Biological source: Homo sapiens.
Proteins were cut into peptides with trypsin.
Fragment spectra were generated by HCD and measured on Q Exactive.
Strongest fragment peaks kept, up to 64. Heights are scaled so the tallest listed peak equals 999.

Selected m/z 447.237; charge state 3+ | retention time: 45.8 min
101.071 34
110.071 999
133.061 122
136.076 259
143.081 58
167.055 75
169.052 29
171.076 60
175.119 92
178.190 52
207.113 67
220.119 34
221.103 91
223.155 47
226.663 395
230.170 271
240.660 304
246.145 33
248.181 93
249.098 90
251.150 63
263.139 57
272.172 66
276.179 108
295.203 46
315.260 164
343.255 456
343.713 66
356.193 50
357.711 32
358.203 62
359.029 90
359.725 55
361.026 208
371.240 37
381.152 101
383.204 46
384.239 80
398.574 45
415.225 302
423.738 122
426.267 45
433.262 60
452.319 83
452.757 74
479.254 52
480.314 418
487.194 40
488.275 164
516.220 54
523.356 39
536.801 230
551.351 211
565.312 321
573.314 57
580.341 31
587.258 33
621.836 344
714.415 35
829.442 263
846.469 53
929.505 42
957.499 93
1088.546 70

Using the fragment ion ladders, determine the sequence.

With a charge of 3+, the precursor at m/z 447.237 amounts to 1338.689 Da as a neutral molecule.

y series, C-terminal residue first, counted from water plus a proton (19.018):
y1 133.061: +114.043 = N
y2 246.145: +113.084 = L/I
y3 383.204: +137.059 = H
Gap between the last y ion and the whole peptide (MH+): 956.49 = a gap, left open

b ladder from the N-terminus, baseline proton = 1.007:
b1 343.255: +342.248 = L/I with the terminal +229.16
b2 480.314: +137.059 = H
b3 551.351: +71.037 = A
b4 714.415: +163.064 = Y
b5 829.442: +115.027 = D
b6 957.499: +128.057 = Q
The whole peptide (MH+ - H2O) lies 364.19 above the last b ion, matching a gap, left open

The match is (+229.16)-LHAYDQHLN (calculated mass 1338.688 Da). Telling L from I takes more than these masses.

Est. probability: 99%
Ions assigned:
101.071 Q immonium
110.071 H immonium
133.061 y1
136.076 Y immonium
223.155 internal HL-CO
230.170 intact tag
240.660 b2²⁺
246.145 y2
251.150 internal HL
276.179 b3²⁺
315.260 a1
343.255 b1
357.711 b4²⁺
381.152 internal DQH
383.204 y3
415.225 b5²⁺
452.319 a2
479.254 b6²⁺
480.314 b2
487.194 internal HAYD
523.356 a3
551.351 b3
714.415 b4
829.442 b5
929.505 a6
957.499 b6